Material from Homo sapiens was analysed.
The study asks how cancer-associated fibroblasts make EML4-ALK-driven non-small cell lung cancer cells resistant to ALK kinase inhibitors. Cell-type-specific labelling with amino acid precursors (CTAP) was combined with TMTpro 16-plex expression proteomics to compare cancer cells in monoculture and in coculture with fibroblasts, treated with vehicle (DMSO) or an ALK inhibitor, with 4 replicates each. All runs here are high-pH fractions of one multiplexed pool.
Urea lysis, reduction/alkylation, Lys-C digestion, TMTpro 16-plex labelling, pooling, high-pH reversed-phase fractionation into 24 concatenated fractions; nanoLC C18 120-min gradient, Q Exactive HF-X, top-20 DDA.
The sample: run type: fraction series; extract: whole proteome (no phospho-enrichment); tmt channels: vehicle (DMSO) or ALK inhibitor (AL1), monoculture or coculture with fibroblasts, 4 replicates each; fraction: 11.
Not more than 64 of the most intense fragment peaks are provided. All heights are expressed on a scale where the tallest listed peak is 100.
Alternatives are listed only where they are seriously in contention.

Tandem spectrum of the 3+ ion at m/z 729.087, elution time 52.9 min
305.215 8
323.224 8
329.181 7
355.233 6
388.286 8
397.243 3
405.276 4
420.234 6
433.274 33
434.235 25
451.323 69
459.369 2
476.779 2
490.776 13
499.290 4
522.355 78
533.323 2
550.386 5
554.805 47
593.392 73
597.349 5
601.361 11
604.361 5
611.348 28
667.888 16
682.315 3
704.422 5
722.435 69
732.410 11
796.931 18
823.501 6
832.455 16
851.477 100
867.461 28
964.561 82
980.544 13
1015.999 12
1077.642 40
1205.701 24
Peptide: (tmtpro)-QPAEHLQLLEEAAK(tmtpro) 0.99
Chemical formula: C85[13C]14H163N21[15N]4O29 | Explained intensity: 91% | Protein: DNA replication licensing factor MCM5 (MCM5, P33992) | Location: 91-104 | Protein's organism: Homo sapiens | Neutral mass: 2184.239 Da
Labelled peaks:
- y1, 451.323
- y2, 522.355
- y3, 593.392
- y4, 722.435
- y5, 851.477
- y6, 964.561
- y7, 1077.642
- y8, 1205.701
- b1, 433.274
- b3, 601.361
- b5, 867.461
- b5++, 434.235
- b6, 980.544
- b6++, 490.776
- b7++, 554.805
- b8++, 611.348
- b9++, 667.888
- b10++, 732.410
- b11++, 796.931
- b12++, 832.455
- y4-H2O, 704.422
- a1, 405.276
- LQL internal, 355.233
- intact tag, 305.215